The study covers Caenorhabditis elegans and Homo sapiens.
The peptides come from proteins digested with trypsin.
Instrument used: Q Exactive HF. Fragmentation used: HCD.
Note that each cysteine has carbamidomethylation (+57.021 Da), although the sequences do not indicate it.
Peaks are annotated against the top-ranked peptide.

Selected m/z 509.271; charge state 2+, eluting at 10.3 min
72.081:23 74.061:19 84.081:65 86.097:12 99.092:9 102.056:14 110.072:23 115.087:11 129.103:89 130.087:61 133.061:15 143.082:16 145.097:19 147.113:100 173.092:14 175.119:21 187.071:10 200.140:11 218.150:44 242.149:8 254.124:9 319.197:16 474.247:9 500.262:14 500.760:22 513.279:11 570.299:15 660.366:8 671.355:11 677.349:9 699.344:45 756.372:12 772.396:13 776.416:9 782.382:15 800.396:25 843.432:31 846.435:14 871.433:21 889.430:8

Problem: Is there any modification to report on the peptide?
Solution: No, none.

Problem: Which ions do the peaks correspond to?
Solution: [(147.11, "y1"), (218.15, "y2"), (319.20, "y3"), (513.28, "b4"), (570.30, "b5"), (699.34, "b6"), (800.40, "b7"), (871.43, "b8"), (129.10, "y1-18"), (130.09, "y1-17"), (200.14, "y2-18"), (254.12, "b2-17"), (782.38, "b7-18"), (772.40, "a7"), (843.43, "a8"), (500.26, "p-18(2+)"), (500.76, "p-17(2+)"), (145.10, "internal TA-28"), (173.09, "internal TA"), (187.07, "internal GE"), (74.06, "imm(T)"), (84.08, "imm(K-17)"), (86.10, "imm(L/I)"), (102.06, "imm(E)")]

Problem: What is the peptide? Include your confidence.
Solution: NRELGETAK
ID confidence: very strong
Other candidates: none

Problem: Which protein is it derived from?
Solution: Polyadenylate-binding protein (Q17350, Caenorhabditis elegans), residues 202 to 210 (not unique: other genes encoding it, 1).

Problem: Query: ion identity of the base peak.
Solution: m/z 147.113 is labelled y1, which refers to the last residue (K), charge 1+.